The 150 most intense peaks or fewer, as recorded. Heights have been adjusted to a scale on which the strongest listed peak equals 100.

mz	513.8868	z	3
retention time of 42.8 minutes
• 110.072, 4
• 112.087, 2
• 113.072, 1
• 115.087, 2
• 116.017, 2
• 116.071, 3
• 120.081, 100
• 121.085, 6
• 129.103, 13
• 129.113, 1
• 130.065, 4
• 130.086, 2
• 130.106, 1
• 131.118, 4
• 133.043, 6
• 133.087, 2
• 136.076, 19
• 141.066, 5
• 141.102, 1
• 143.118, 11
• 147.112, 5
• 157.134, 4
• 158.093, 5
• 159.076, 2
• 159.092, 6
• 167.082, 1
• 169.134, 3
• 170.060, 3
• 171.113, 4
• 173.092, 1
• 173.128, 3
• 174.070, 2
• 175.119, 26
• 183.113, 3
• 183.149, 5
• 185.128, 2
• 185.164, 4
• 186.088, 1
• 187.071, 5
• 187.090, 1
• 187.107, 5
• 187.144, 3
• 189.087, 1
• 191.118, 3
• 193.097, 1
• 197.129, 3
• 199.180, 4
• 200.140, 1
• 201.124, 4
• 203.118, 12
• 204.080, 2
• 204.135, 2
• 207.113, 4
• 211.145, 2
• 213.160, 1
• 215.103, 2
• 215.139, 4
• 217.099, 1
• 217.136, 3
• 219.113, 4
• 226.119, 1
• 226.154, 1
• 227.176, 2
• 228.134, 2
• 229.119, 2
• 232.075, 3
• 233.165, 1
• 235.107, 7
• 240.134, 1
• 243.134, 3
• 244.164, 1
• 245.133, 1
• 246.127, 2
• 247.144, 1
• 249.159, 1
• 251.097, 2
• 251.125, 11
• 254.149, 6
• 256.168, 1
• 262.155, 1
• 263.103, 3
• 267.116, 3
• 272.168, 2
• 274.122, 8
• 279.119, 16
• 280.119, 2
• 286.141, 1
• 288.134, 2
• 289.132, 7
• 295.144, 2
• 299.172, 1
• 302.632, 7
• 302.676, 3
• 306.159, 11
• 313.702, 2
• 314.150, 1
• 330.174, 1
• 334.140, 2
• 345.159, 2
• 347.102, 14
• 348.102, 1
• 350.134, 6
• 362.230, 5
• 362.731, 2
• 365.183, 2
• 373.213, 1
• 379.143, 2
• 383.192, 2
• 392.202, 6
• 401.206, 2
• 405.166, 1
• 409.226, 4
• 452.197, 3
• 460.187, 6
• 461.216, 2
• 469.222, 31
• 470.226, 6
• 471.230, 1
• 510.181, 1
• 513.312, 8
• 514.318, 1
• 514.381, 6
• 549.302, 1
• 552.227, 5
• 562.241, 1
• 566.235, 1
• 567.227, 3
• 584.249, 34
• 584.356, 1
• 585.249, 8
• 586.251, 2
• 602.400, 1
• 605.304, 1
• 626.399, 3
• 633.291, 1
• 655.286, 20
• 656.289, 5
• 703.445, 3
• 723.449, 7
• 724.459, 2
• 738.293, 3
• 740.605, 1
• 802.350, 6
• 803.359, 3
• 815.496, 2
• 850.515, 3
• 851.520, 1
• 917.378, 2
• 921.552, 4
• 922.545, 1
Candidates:
1. FMLC(cam)ADFADYMR, near certain
Elemental formula: C68H98N16O19S3 | Calculated monoisotopic mass: 1538.6356 Da | Intensity explained: 58% | Backbone bonds with an ion: 10 of 11 | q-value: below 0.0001 | Measured neutral mass: 1538.639 Da
Peaks accounted for:
imm(R-NH3)	112.087
imm(F)	120.081
imm(F) isotope	121.085
imm(R)	129.113
imm(C(cam))	133.043
imm(Y)	136.076
y1-NH3	158.093
int. AD-CO	159.076
y1	175.119
int. AD	187.071
int. FA-CO	191.118
int. C(cam)A-CO	204.080
int. ML-CO	217.136
int. FA	219.113
int. C(cam)A	232.075
int. DF-CO	235.107
int. ML	245.133
int. LC(cam)-CO	246.127
int. DF	263.103
int. LC(cam)	274.122
b2	279.119
y2-NH3	289.132
y2	306.159
int. ADF	334.140
int. LC(cam)A	345.159
int. C(cam)AD	347.102
int. C(cam)AD isotope	348.102
int. ADY	350.134
b3	392.202
y3-NH3	452.197
int. LC(cam)AD	460.187
y3	469.222
y3 isotope	470.226
y3 2nd isotope	471.230
b4	552.227
y4-H2O	566.235
y4-NH3	567.227
y4	584.249
y4 isotope	585.249
y4 2nd isotope	586.251
y5	655.286
y5 isotope	656.289
b6	738.293
y6	802.350
y6 isotope	803.359
y7	917.378

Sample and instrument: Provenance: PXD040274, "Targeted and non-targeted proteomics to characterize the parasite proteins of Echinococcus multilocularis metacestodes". The biological material was derived from Echinococcus multilocularis. Experimental condition: material: metacestode vesicle tissue; method: nanoLC C18, Q Exactive, data-dependent label-free. Digest: trypsin. Fragmentation was done with HCD.